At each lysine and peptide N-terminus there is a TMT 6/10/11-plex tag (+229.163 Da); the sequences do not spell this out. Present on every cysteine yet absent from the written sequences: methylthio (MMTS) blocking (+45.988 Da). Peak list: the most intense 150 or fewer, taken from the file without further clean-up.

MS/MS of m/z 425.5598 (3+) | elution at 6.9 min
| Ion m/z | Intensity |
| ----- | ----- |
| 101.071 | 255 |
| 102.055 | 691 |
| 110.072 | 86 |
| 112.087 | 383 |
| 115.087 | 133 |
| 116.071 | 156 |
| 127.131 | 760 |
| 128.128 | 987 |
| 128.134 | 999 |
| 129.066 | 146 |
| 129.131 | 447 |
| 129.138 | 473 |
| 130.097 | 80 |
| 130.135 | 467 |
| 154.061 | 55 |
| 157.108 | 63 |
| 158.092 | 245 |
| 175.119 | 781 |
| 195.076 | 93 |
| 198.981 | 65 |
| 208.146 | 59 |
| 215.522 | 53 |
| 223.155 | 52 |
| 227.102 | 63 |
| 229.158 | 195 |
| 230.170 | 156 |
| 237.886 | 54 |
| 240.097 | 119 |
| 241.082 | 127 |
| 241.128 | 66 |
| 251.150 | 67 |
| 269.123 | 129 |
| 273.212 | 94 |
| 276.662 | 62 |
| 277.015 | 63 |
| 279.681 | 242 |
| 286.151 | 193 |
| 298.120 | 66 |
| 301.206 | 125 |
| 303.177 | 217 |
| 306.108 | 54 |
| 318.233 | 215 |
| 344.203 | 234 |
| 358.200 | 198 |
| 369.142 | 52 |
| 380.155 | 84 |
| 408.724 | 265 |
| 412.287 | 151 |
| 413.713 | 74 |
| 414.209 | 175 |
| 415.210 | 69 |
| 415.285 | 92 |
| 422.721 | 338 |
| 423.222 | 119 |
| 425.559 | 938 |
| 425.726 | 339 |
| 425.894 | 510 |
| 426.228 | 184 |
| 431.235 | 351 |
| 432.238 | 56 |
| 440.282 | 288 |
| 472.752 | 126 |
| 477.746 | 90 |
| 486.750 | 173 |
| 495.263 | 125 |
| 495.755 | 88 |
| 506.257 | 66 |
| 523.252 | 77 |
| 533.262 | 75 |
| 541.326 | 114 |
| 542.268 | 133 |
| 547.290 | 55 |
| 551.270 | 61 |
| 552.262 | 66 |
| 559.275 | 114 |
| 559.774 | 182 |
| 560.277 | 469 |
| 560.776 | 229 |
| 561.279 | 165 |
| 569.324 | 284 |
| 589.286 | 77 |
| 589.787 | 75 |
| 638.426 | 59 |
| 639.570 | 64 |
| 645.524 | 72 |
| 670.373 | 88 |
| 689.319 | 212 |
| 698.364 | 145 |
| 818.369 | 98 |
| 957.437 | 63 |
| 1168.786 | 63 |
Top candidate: AREEEQQR
Estimated confidence: confident
Also possible: none close
PTMs: only the fixed ones | Molecular formula: C48[13C]4H88N17[15N]O19 | Theoretical neutral mass: 1273.6578 Da | Precursor mass error: -0.2 ppm | Source protein: Nexilin (NEXN, G1U3F3) | Position in protein: 543-550 | Protein's organism: Oryctolagus cuniculus | Order taken from the database: none
Fragment matches:
ion	m/z
Imm-Q	101.071
Imm-E	102.055
Imm-R-NH3	112.087
reporter	127.131
reporter	128.128
reporter	128.134
reporter	129.131
reporter	129.138
reporter	130.135
y1-H2O	157.108
y1-NH3	158.092
y1	175.119
b2^2+	229.158
intact tag	230.170
a1	273.212
y2-NH3	286.151
b1	301.206
y2	303.177
b4^2+	358.200
b5-H2O^2+	413.713
y3-NH3	414.209
y3-NH3 isotope	415.210
b5^2+	422.721
b5^2+ isotope	423.222
p^3+	425.559
p^3+ isotope	425.894
p^3+ 2nd isotope	426.228
y3	431.235
y3 isotope	432.238
b2-NH3	440.282
b6-H2O^2+	477.746
b6^2+	486.750
y4-H2O	542.268
y4	560.277
y4 isotope	561.279
b3-NH3	569.324
y5	689.319
b4-NH3	698.364
y6	818.369
y7-NH3	957.437

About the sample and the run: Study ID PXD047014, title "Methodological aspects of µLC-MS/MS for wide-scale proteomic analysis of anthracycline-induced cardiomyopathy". The sample was taken from Oryctolagus cuniculus. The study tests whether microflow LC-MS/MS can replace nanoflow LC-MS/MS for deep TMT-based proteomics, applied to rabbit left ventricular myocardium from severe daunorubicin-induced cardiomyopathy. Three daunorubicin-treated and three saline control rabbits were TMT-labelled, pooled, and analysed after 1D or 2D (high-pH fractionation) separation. Sample details: strain: New Zealand White; material: left ventricular myocardium; tmt channels: daunorubicin-treated and saline control, 3 animals each. The protease used was trypsin. Note that the data were acquired on Q Exactive with HCD fragmentation.